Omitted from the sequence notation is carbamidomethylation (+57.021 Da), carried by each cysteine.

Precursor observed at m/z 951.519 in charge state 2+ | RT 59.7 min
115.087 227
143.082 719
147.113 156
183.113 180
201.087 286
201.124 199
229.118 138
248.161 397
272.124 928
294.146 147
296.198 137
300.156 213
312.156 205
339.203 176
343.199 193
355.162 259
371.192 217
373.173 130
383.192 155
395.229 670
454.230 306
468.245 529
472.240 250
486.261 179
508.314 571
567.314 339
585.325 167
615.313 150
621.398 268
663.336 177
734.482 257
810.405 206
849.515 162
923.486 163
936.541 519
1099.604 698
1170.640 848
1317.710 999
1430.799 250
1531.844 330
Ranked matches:
#1 AAEVTLFAYSDLLLFTK (high)
Elemental formula: C91H140N18O26
Calculated monoisotopic mass: 1901.0186 Da
Backbone bonds with an ion: 15 of 16
Precursor neutral mass: 1901.023 Da
Order taken from the database: none
Assignments:
115.087 227 a(2)
143.082 719 b(2)
147.113 156 y(1)
183.113 180 internal VT-H2O
201.087 286 internal AE
201.124 199 internal VT
229.118 138 internal EV
248.161 397 y(2)
272.124 928 b(3)
294.146 147 none
296.198 137 none
300.156 213 internal AEV
312.156 205 none
339.203 176 none
343.199 193 a(4)
355.162 259 none
371.192 217 b(4)
373.173 130 none
383.192 155 none
395.229 670 y(3)
454.230 306 b(5)-H2O
468.245 529 none
472.240 250 b(5)
486.261 179 none
508.314 571 y(4)
567.314 339 b(6)-H2O
585.325 167 b(6)
615.313 150 none
621.398 268 y(5)
663.336 177 none
734.482 257 y(6)
810.405 206 none
849.515 162 y(7)
923.486 163 none
936.541 519 y(8)
1099.604 698 y(9)
1170.640 848 y(10)
1317.710 999 y(11)
1430.799 250 y(12)
1531.844 330 y(13)

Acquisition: organism=Homo sapiens. Enzyme: trypsin. Fragmentation mode: HCD.